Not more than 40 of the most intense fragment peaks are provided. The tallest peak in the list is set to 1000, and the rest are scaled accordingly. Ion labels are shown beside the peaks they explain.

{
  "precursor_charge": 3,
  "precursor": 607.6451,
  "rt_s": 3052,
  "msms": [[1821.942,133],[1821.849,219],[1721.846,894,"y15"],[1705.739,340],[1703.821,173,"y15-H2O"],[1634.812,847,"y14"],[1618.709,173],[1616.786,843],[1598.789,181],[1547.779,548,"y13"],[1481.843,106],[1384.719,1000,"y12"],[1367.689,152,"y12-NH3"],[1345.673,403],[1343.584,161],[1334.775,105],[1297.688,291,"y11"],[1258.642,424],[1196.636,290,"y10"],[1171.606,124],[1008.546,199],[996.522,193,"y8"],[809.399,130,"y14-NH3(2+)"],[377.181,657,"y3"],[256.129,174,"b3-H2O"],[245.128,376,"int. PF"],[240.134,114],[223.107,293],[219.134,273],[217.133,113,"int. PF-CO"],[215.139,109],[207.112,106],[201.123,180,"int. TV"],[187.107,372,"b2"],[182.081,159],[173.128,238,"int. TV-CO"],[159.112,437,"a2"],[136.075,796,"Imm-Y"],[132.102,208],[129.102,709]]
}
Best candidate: VSSYSTTVFRTSKPFN, 99%
Elemental formula: C82H125N21O26
Error: +1.6 ppm
Intensity explained: 59%
Protein match: Oxysterol-binding protein 1 (OSBP, P22059)
Precursor neutral mass: 1819.913 Da
Stretches of unproven order: T7-V8, F9-K13, P14-N16

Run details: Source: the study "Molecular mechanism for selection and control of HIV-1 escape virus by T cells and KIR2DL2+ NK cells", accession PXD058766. Species listed for the study: Homo sapiens and Human immunodeficiency virus 1. Experimental condition: strain: CD4.221-C*12:02; material: B lymphoblastoid cells; treatment: HIV-1 NL4-3 infection; genotype: virus wild type; time: 3 days post infection; extract: HLA class I peptides (W6/32 immunoprecipitation); fraction: odd fraction pool. No enzymatic digestion preceded the measurement of these peptides. Acquisition was done on Q Exactive HF.